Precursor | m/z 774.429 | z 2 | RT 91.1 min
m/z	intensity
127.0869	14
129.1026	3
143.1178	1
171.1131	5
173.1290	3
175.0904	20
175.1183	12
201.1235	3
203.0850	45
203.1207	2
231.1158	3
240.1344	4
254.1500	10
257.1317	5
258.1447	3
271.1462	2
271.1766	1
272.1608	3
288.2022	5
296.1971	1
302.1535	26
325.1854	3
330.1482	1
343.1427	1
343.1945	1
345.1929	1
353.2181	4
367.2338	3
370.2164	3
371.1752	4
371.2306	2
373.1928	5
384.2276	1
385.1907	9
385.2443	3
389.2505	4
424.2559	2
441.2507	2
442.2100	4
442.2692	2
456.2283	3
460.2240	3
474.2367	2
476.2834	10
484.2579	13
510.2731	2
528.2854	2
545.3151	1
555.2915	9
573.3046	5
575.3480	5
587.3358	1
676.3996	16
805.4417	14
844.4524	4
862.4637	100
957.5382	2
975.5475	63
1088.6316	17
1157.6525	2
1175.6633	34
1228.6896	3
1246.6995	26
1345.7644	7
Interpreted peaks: 175.1183 is y1 +R, 288.2022 is y2 +L, 389.2505 is y3 +T, 476.2834 is y4 +S, 575.3480 is y5 +V, 676.3996 is y6 +T, 805.4417 is y7 +E, 862.4637 is y8 +G, 975.5475 is y9 +L, 1088.6316 is y10 +L, 1175.6633 is y11 +S, 1246.6995 is y12 +A, 1345.7644 is y13 +V, 203.0850 is b2 +AM, 302.1535 is b3 +V, 373.1928 is b4 +A, 460.2240 is b5 +S, 573.3046 is b6 +L, 271.1766 is y2-NH3, 844.4524 is y8-H2O, 957.5382 is y9-H2O, 1157.6525 is y11-H2O, 1228.6896 is y12-H2O, 442.2100 is b5-H2O, 555.2915 is b6-H2O, 175.0904 is a2, 345.1929 is a4, 545.3151 is a6, 143.1178 is int VA-CO, 171.1131 is int VA, 173.1290 is int SL-CO, 201.1235 is int SL, 203.1207 is int MV-CO, 231.1158 is int MV, 240.1344 is int VAS-H2O, 254.1500 is int ASL-H2O, 258.1447 is int VAS, 272.1608 is int ASL, 371.2306 is int VASL, 385.2443 is int ASLL
Assignment: AMVASLLGETVSTLR - 99%
Modifications: none
Monoisotopic mass: 1546.8389 Da
Cleavages seen: 13 of 14
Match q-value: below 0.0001
Source protein: UDP-N-acetylglucosamine 1-carboxyvinyltransferase (murA, A0ACD4B1I0)
Neutral mass: 1546.843 Da
Residues whose order the peaks leave open: A1-M2

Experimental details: Sample source (organism): Microbacterium sp. Sample conditions: strain: HG3. Cleavage enzyme: trypsin. Data acquired on Q Exactive HF.